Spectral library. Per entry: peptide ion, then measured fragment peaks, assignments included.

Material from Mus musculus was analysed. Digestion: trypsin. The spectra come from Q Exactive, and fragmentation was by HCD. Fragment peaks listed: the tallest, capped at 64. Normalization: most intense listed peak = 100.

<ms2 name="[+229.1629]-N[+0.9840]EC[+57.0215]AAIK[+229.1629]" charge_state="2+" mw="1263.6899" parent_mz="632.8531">
<mass_to_charge>102.092 110.072 136.076 158.118 173.150 175.119 176.160 186.076 186.153 188.128 188.160 230.170 247.197 248.181 273.212 289.162 303.113 330.213 343.107 344.212 345.197 348.167 353.216 356.190 359.250 365.195 373.197 375.248 376.276 416.234 436.105 446.246 447.313 454.116 471.271 474.241 489.360 534.346 560.397 649.373 677.314 688.402 698.390 705.309 705.426 748.349 764.398 776.346 791.462 850.412 861.436 889.429 902.499 907.438 920.508 921.511 990.536 1035.535 1092.567 1106.572 1107.573 1108.576 1109.577 1110.583</mass_to_charge>
<i>1.6 15.6 2.7 14.0 6.8 10.5 7.0 9.0 8.6 7.0 8.7 85.8 5.4 31.8 29.5 3.9 3.8 2.1 3.2 2.6 100.0 3.8 24.6 4.3 2.5 20.8 2.9 2.4 60.4 6.6 4.0 3.1 2.9 3.2 2.7 8.8 14.8 4.0 10.3 3.1 3.7 1.6 1.6 8.2 3.1 4.6 2.8 13.9 5.3 3.7 2.3 6.5 4.1 1.6 16.5 19.6 2.4 4.3 2.6 2.9 7.4 10.8 11.8 14.5</i>
<annotation>"" "" "" "" "" "" "" "" "" "" "" "whole tag" "" "" "" "" "internal C[+57.0215]AA" "" "" "" "b(1)" "" "" "" "y(1)-NH3" "" "" "" "y(1)" "" "" "a(2)" "" "" "" "b(2)" "y(2)" "" "y(3)" "" "a(4)" "" "" "b(4)" "" "a(5)" "" "b(5)" "y(5)" "" "a(6)" "b(6)" "y(6)-H2O" "" "y(6)" "" "" "" "" "" "" "" "" ""</annotation>
</ms2>
Estimated confidence: confident, 98%

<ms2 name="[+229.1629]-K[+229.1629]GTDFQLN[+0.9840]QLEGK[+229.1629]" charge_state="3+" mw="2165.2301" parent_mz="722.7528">
<mass_to_charge>110.072 120.081 133.061 173.092 173.150 175.119 176.160 188.160 197.129 230.170 244.093 260.197 286.177 329.239 357.177 371.708 373.252 376.276 394.774 406.219 415.224 430.265 430.766 433.298 440.730 449.735 458.741 476.308 485.272 490.304 494.275 499.270 504.301 508.275 512.814 544.330 554.332 562.341 563.792 568.330 572.796 587.429 605.350 610.875 624.872 672.424 673.874 675.424 682.385 702.392 703.399 705.404 724.431 742.409 746.415 785.471 786.460 803.483 829.443 860.525 918.510 1007.599 1008.600 1135.654</mass_to_charge>
<i>10.0 3.1 4.1 4.9 3.1 3.1 4.6 4.4 3.4 48.2 9.4 4.0 4.1 4.2 3.3 15.7 4.8 17.6 8.2 6.6 14.0 5.1 100.0 48.4 13.9 29.7 8.4 3.7 3.8 4.3 4.5 12.2 11.7 3.2 13.1 5.5 26.0 26.6 3.4 55.1 14.4 5.2 16.0 4.2 9.2 8.5 3.9 24.4 21.5 6.3 6.3 3.6 3.2 6.9 4.4 7.3 11.7 14.8 3.7 13.4 13.5 3.2 3.4 5.3</i>
<annotation>"" "imm F" "" "" "" "" "" "" "" "whole tag" "internal N[+0.9840]Q" "" "" "" "internal QLN[+0.9840]" "" "b(3) 2+" "y(1)" "" "" "" "" "b(4) 2+" "y(2)" "" "" "" "" "" "" "" "" "b(5) 2+" "" "" "y(3)-H2O" "" "y(3)" "" "b(6) 2+" "" "b(1)" "" "" "b(7) 2+" "" "b(8)-NH3 2+" "y(4)" "b(8) 2+" "" "" "" "" "" "b(9) 2+" "y(5)-H2O" "y(5)-NH3" "y(5)" "" "b(4)" "y(6)" "b(5)" "b(5) isotope" "b(6)"</annotation>
</ms2>
Estimated confidence: confident, 99%

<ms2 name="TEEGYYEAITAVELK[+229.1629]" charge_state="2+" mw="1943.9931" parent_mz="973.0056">
<mass_to_charge>102.055 119.049 136.076 140.071 168.066 169.061 175.119 185.092 186.153 187.072 193.097 203.103 213.087 221.092 229.118 230.170 231.098 241.082 247.108 259.093 265.118 268.165 277.118 293.113 298.103 299.139 304.129 305.113 315.260 316.114 321.144 327.135 342.130 343.254 349.139 350.134 360.140 364.150 376.151 376.276 399.152 403.230 415.161 417.162 433.171 461.167 471.313 478.181 489.360 535.202 544.204 562.213 600.392 618.402 714.399 717.471 788.508 827.460 889.555 942.500 1002.641 1057.537 1073.676 1170.609</mass_to_charge>
<i>5.8 5.9 100.0 8.7 5.2 6.2 16.4 8.1 4.0 8.7 9.1 22.2 13.7 5.0 4.5 47.6 26.3 8.7 6.4 6.8 8.6 4.0 4.7 17.3 8.4 6.8 7.5 4.7 7.4 6.5 9.8 4.2 6.5 9.9 12.5 7.1 5.2 11.6 5.4 70.1 5.6 19.1 6.1 4.7 8.7 4.6 7.0 4.1 51.3 4.2 4.3 5.8 9.2 43.8 9.4 28.9 18.4 11.1 31.9 30.4 8.3 16.3 5.9 4.7</i>
<annotation>"imm E" "" "imm Y" "" "" "internal EG-H2O" "" "" "" "internal EG" "internal GY-CO" "a(2)" "b(2)-H2O" "internal GY" "internal VE" "whole tag" "b(2)" "internal EE-H2O" "" "internal EE" "internal YE-CO" "" "" "internal YE" "internal EEG-H2O" "internal YY-CO" "" "" "" "internal EEG" "" "internal YY" "b(3)-H2O" "" "" "internal EGY" "b(3)" "internal YEA" "" "y(1)" "b(4)-H2O" "" "" "b(4)" "" "" "" "" "y(2)" "" "" "b(5)-H2O" "y(3)-H2O" "y(3)" "" "y(4)" "y(5)" "" "y(6)" "" "y(7)" "" "y(8)" ""</annotation>
</ms2>
Estimated confidence: confident, 99%

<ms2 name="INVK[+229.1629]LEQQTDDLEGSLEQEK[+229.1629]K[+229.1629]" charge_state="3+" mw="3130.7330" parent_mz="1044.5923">
<mass_to_charge>154.108 154.114 155.117 156.114 156.121 157.118 173.150 175.156 176.160 186.153 188.160 228.155 230.170 331.218 343.734 367.271 376.276 400.276 450.800 464.798 487.310 495.821 528.828 537.339 560.344 576.412 578.858 592.856 616.885 642.390 660.400 686.461 688.911 699.903 733.534 748.908 753.433 757.417 799.546 809.974 813.960 862.577 867.487 878.482 906.991 907.493 928.590 941.502 951.007 973.617 990.636 1030.256 1038.587 1038.921 1056.645 1119.678 1232.764 1376.820 1398.802 1478.808 1487.826 1505.858 1513.829 1618.937</mass_to_charge>
<i>39.9 15.1 15.9 24.0 21.8 27.3 7.2 7.0 7.2 6.5 10.9 10.8 100.0 7.6 10.3 27.4 48.1 7.1 8.3 27.2 9.1 27.6 21.6 9.7 11.5 7.3 20.0 48.4 10.7 18.5 11.0 6.8 40.4 46.4 23.4 10.1 9.0 96.3 6.6 37.1 16.0 14.7 19.8 18.6 9.5 12.1 15.2 11.2 10.0 7.8 19.5 6.4 14.0 37.5 9.8 18.0 6.6 17.9 19.4 7.9 22.9 8.3 19.6 8.2</i>
<annotation>"" "" "" "" "" "" "" "" "" "" "" "" "whole tag" "" "" "y(2) 2+" "y(1)" "" "" "" "y(4)-NH3 2+" "y(4) 2+" "" "" "y(5) 2+" "" "" "" "y(6) 2+" "" "y(7) 2+" "" "y(8) 2+" "" "y(2)" "" "y(9) 2+" "" "" "y(10) 2+" "" "y(3)" "y(11) 2+" "" "" "" "" "" "" "y(4)-NH3" "y(4)" "" "precursor-H2O 3+" "precursor-NH3 3+" "" "y(5)" "y(6)" "y(8)" "" "" "" "y(9)" "" "y(10)"</annotation>
</ms2>
Estimated confidence: fairly confident, 90%